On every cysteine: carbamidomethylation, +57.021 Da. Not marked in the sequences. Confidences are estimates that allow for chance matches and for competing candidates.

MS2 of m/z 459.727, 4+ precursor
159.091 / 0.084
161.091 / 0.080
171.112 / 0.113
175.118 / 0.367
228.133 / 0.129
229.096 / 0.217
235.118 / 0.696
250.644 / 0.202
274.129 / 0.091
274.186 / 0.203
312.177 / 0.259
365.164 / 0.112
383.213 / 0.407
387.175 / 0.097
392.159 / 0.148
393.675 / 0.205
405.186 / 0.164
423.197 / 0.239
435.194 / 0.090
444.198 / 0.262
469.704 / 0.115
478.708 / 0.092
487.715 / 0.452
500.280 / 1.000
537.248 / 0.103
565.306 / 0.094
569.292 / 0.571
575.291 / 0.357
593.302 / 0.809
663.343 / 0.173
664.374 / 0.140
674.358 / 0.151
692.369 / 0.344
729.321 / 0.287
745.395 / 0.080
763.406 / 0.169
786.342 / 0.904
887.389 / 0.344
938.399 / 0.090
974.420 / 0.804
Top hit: HPSTIGVAVSTGCWAHR, 0.99
Modified residues: only the fixed ones
Theoretical neutral mass: 1834.8897 Da
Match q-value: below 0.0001
Observed mass: 1834.879 Da
Peak assignments:
| m/z | ion |
|---|---|
| 159.091 | imm(W) |
| 171.112 | internal-IG |
| 175.118 | y1 |
| 228.133 | internal-GVA |
| 235.118 | b2 |
| 312.177 | y2 |
| 365.164 | y5++ |
| 383.213 | y3 |
| 393.675 | y6++ |
| 405.186 | b4-H2O |
| 423.197 | b4 |
| 435.194 | y7-H2O++ |
| 444.198 | y7++ |
| 478.708 | y8-H2O++ |
| 487.715 | y8++ |
| 537.248 | y9++ |
| 565.306 | a6 |
| 569.292 | y4 |
| 575.291 | b6-H2O |
| 593.302 | b6 |
| 664.374 | a7 |
| 674.358 | b7-H2O |
| 692.369 | b7 |
| 729.321 | y5 |
| 745.395 | b8-H2O |
| 763.406 | b8 |
| 786.342 | y6 |
| 887.389 | y7 |
| 974.420 | y8 |

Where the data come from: Proteolytic enzyme: trypsin. The fragmentation method was HCD, and the measurements were made on Orbitrap Fusion Lumos.